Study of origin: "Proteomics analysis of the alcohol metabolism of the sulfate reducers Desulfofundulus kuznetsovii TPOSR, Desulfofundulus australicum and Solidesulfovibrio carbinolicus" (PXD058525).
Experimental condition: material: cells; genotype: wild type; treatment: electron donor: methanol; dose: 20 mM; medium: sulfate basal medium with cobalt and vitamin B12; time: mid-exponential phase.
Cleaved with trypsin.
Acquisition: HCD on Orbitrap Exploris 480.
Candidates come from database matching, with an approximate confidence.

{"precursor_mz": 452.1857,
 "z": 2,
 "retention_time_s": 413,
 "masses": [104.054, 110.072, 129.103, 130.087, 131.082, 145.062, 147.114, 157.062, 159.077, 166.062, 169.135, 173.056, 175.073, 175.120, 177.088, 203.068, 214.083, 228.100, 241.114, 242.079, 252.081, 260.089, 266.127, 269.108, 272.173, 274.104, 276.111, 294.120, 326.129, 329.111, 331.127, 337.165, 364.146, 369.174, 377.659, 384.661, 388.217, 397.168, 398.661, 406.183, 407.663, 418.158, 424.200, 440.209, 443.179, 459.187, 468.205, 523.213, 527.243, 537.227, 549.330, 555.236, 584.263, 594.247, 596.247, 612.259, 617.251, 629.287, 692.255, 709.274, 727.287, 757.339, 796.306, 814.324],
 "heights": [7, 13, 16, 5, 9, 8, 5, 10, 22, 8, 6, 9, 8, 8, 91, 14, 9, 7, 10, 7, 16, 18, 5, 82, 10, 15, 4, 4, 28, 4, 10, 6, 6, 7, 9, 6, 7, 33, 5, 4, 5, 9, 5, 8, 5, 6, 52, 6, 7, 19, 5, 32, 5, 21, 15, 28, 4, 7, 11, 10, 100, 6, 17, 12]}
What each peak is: 727.287 b8 | 177.088 y2 | 269.108 b2 | 468.205 b5 | 397.168 b4 | 555.236 b6 | 612.259 b7 | 326.129 b3 | 159.077 y2-H2O | 594.247 b7-H2O | 537.227 b6-H2O | 260.089 int. SGD | 796.306 b9-H2O | 274.104 y3-H2O | 203.068 int. DS | 110.072 immonium H | 814.324 b9 | 241.114 a2 | 331.127 y4-H2O | 709.274 b8-H2O | 377.659 y9-H2O²⁺ | 173.056 int. GD | 418.158 y5-H2O | 440.209 a5 | 175.073 int. DS-CO | 145.062 int. SG | 527.243 a6 | 104.054 immonium M | 369.174 a4 | 242.079 int. SGD-H2O | 337.165 int. HGAA | 364.146 b8²⁺ | 266.127 int. HGA | 407.663 b9²⁺ | 398.661 b9-H2O²⁺ | 443.179 precursor-H2O²⁺ | 584.263 a7 | 617.251 y8-H2O
Interpretation: MHGAASGDSA [99%]
PTMs: none
Explained intensity: 79%
Bond coverage: 8 of 9
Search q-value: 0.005
Source protein: sulfate adenylyltransferase (sat, A0A4P6HMC6)
Residues: 420-429
Measured neutral mass: 902.357 Da
Residues whose order the peaks leave open: M1-H2